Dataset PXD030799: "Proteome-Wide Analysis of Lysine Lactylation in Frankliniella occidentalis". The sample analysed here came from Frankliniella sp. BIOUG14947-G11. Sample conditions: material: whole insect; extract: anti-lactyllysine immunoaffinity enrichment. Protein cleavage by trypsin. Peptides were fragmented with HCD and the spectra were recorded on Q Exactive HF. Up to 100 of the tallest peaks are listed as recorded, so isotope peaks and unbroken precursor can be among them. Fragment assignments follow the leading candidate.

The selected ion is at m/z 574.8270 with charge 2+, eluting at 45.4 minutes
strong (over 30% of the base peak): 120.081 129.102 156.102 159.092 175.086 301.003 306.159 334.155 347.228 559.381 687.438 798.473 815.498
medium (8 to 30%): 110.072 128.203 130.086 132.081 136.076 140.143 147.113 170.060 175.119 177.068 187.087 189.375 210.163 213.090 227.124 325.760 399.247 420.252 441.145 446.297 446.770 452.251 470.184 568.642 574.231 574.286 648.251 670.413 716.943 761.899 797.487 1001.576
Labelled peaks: {"147.11": "y1 +K", "347.23": "y2 +K(lac)", "446.30": "y3 +V", "559.38": "y4 +L", "687.44": "y5 +Q", "815.50": "y6 +Q", "1001.58": "y7 +W", "334.16": "b2 +FW", "129.10": "y1-H2O", "130.09": "y1-NH3", "670.41": "y5-NH3", "798.47": "y6-NH3", "306.16": "a2", "120.08": "imm F", "159.09": "imm W"}
Proposed peptides:
* FWQQLVK(lac)K [0.90]
Share of listed intensity explained: 56%; Bond coverage: 7 of 7; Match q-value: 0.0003; Measured neutral mass: 1147.639 Da